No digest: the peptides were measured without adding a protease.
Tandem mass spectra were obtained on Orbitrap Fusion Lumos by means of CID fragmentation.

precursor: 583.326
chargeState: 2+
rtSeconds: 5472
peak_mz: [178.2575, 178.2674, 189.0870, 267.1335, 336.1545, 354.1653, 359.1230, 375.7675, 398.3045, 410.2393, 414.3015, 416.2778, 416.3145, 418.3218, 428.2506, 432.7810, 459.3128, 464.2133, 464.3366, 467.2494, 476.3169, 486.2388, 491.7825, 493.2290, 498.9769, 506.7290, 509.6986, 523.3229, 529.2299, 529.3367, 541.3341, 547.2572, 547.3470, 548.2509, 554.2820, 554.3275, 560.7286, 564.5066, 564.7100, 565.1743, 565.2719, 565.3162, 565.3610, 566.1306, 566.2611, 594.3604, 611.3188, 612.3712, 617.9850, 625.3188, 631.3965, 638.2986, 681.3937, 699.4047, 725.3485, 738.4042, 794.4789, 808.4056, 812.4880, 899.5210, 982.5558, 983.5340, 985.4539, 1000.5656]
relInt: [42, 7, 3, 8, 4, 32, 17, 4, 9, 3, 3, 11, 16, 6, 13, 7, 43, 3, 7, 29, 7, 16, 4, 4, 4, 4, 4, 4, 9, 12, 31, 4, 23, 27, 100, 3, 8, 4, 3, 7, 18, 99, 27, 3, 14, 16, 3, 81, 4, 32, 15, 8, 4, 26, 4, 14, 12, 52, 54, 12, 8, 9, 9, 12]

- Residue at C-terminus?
  Phenylalanine, F.

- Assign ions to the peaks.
  267.1335 [y2] | 354.1653 [y3] | 467.2494 [y4] | 554.2820 [y5] | 625.3188 [y6] | 738.4042 [y7] | 428.2506 [b5] | 541.3341 [b6] | 612.3712 [b7] | 699.4047 [b8] | 812.4880 [b9] | 899.5210 [b10] | 1000.5656 [b11] | 336.1545 [y3-H2O] | 410.2393 [b5-H2O] | 523.3229 [b6-H2O] | 594.3604 [b7-H2O] | 681.3937 [b8-H2O] | 794.4789 [b9-H2O] | 982.5558 [b11-H2O] | 189.0870 [internal ST]

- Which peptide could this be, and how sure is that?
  {"IGGSILASLSTF": "99%"}

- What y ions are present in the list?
  y2, y3, y4, y5, y6 and y7.

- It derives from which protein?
  Actin, cytoplasmic 2 (ACTG1, P63261), residues 341 to 352 (not unique: other genes encoding it, 6).

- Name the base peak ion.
  At m/z 554.2820 the ion is y5, which denotes the last 5 residues (SLSTF), charge 1+.